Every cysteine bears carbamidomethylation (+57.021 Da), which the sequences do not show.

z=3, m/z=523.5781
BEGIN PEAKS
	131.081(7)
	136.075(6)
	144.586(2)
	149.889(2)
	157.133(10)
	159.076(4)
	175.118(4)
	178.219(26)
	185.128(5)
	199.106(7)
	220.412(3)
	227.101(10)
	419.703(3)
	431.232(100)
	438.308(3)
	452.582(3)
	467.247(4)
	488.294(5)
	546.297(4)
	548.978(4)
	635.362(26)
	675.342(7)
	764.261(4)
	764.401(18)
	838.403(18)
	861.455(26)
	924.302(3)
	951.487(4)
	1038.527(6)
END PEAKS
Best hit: SADEQSIYEK[+114.0429]ER
Certainty: 99%
Also possible: none in contention
Modifications: a diglycine remnant of ubiquitin on K10
Error: +0.7 ppm
Bonds covered: 7 of 11
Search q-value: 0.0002
Measured neutral mass: 1567.712 Da
Assignments: a2 = 131.081, Y immonium = 136.075, b2 = 159.076, y1 = 175.118, y5^2 = 419.703, y6-H2O^2 = 467.247, y3 = 546.297, y4 = 675.342, y5 = 838.403, y6 = 951.487, y7 = 1038.527

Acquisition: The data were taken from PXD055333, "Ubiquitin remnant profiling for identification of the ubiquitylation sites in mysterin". The sample material stems from Homo sapiens. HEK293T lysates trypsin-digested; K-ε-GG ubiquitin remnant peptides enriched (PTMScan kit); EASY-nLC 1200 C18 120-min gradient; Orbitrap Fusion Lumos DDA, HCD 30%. Recorded for this sample: strain: HEK293T; material: cells; genotype: mysterin ATPase mutant (K2426A/K2775A) overexpression; extract: K-ε-GG ubiquitin remnant peptide enrichment. Proteolysis: trypsin. Fragmentation: HCD; instrument: Orbitrap Fusion Lumos.